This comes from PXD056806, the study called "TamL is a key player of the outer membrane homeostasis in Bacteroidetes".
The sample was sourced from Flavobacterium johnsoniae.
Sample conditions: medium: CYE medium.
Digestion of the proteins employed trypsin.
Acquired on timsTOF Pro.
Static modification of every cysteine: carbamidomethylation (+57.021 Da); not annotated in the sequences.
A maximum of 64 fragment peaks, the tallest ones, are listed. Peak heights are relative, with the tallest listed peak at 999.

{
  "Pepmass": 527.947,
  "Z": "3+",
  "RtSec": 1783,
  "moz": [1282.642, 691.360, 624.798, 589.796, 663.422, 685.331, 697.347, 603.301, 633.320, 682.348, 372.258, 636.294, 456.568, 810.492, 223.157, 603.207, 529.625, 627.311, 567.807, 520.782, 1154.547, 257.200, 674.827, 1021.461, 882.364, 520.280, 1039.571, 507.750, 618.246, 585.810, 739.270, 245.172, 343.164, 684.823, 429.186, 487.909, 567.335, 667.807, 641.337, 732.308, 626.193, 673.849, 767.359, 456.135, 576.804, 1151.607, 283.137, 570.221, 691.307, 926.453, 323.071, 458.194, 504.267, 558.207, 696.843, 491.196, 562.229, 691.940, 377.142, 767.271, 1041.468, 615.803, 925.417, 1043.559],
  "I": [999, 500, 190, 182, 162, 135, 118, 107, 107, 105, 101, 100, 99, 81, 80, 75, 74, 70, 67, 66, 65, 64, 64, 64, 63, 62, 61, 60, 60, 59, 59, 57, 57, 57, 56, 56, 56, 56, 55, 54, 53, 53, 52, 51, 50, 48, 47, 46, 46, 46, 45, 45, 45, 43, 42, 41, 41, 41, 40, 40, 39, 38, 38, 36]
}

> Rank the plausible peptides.
SLVNEDNFYKKPK
Match probability: 99%

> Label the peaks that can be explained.
internal VNE: 343.164
y3: 372.258
y8²⁺: 520.280
y8²⁺ iso1: 520.782
y10-NH3²⁺: 633.320
y5: 663.422
y11-H2O²⁺: 682.348
y11²⁺: 691.360
y6: 810.492
y8: 1039.571
y10: 1282.642